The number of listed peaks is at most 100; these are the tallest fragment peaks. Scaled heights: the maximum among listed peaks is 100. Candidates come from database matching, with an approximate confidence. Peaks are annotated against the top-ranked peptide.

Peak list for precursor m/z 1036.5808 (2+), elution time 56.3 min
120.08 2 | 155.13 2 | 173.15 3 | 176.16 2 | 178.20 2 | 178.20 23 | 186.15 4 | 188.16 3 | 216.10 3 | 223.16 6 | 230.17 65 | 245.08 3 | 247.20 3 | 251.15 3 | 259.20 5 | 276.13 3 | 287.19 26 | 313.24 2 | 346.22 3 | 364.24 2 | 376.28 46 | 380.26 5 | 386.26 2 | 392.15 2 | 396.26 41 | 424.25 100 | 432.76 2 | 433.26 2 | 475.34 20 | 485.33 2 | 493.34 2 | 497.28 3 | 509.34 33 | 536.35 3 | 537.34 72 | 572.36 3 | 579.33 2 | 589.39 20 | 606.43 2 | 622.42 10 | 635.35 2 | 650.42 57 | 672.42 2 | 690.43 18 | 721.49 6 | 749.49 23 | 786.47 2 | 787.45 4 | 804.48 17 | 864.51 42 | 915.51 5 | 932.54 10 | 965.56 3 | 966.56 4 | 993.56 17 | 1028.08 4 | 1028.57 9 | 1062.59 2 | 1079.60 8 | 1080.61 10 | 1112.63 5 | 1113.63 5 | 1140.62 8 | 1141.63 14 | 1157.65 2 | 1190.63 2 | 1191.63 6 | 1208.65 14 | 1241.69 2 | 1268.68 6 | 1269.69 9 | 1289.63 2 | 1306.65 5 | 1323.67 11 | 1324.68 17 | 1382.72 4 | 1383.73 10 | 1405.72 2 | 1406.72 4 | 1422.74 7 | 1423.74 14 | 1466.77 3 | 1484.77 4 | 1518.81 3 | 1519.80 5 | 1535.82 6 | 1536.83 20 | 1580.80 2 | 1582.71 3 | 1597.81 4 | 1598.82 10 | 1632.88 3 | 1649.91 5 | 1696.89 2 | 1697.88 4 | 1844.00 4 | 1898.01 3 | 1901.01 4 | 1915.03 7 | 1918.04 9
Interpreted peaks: 120.08 immonium F; 216.10 NT internal; 223.16 HI-CO internal; 230.17 whole tag; 245.08 DE internal; 251.15 HI internal; 259.20 a1; 276.13 FQ internal; 287.19 b1; 364.24 HIL internal; 376.28 y1; 392.15 DEF internal; 396.26 a2; 424.25 b2; 475.34 y2; 497.28 b7²⁺; 509.34 a3; 537.34 b3; 572.36 y3-NH3; 589.39 y3; 622.42 a4; 650.42 b4; 672.42 y4-H2O; 690.43 y4; 721.49 a5; 749.49 b5; 786.47 y5-H2O; 787.45 y5-NH3; 804.48 y5; 864.51 b6; 915.51 y6-NH3; 932.54 y6; 965.56 a7; 966.56 a7+i; 993.56 b7; 1062.59 y7-NH3; 1079.60 y7; 1080.61 y7+i; 1112.63 a8; 1113.63 a8+i; 1140.62 b8; 1190.63 y8-H2O; 1191.63 y8-NH3; 1208.65 y8; 1268.68 b9; 1269.69 b9+i; 1306.65 y9-NH3; 1323.67 y9; 1324.68 y9+i; 1382.72 b10; 1405.72 y10-NH3; 1406.72 y10-NH3+i; 1422.74 y10; 1518.81 y11-NH3; 1519.80 y11-NH3+i; 1535.82 y11; 1580.80 b12-NH3; 1597.81 b12; 1696.89 b13; 1697.88 b13+i
Potential peptides:
1. (tmt)-GHILVDEFQNTNVK(tmt) 99%
Monoisotopic mass: 2071.1468 Da | Intensity explained: 81% | Backbone bonds with an ion: 13 of 13 | Protein: Glutathione reductase, mitochondrial (Gsr, P47791) | Taxon: Mus musculus | Measured neutral mass: 2071.147 Da | Residues whose order the peaks leave open: none

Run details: Sample from Mus musculus. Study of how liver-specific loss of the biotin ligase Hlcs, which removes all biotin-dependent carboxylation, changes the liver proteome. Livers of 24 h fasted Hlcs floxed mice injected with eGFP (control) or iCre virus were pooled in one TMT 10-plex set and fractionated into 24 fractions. Sample details: run type: fraction series; material: liver; genotype: Hlcs floxed; time: 24 h fasted; tmt mix: eGFP-injected control and iCre-injected Hlcs liver knockout; fraction: 5. The protease here was trypsin. Instrument used: Orbitrap Fusion Lumos. Fragmentation used: HCD.